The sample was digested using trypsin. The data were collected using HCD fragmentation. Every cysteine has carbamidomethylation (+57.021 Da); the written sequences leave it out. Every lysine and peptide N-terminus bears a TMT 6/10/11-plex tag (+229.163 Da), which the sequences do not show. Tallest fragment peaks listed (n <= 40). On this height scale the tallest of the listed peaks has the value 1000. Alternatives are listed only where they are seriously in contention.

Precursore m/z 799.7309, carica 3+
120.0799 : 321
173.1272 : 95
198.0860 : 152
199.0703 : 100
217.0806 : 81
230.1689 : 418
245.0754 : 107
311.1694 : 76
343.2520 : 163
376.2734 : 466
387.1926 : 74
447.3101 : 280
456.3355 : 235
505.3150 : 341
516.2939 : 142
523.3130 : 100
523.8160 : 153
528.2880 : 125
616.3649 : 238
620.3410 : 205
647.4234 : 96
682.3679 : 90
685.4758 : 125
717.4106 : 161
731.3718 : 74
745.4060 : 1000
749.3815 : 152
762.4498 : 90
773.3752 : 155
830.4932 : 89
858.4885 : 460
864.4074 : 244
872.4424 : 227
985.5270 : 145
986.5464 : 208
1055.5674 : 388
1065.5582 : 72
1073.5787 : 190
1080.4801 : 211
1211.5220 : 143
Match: LLCELQSIMSEDEDEK
ID confidence: almost certain, 99%
Chemical formula: C95[13C]8H171N21[15N]2O37S2
Theoretical neutral mass: 2396.1857 Da
Precursor error: -6.2 ppm
Share of listed intensity explained: 69%
Backbone bonds with an ion: 14 of 15
Observed mass: 2396.171 Da
Stretches of unproven order: S10-E11
Explained peaks: 376.2734 y1 +K, 505.3150 y2 +E, 620.3410 y3 +D, 749.3815 y4 +E, 864.4074 y5 +D, 1080.4801 y7 +SE, 1211.5220 y8 +M, 343.2520 b1 +L, 456.3355 b2 +L, 616.3649 b3 +C, 745.4060 b4 +E, 858.4885 b5 +L, 986.5464 b6 +Q, 1073.5787 b7 +S, 731.3718 y4-H2O, 1055.5674 b7-H2O, 717.4106 a4, 830.4932 a5, 199.0703 internal SE-H2O, 217.0806 internal SE, 245.0754 internal ED, 230.1689 cleaved tag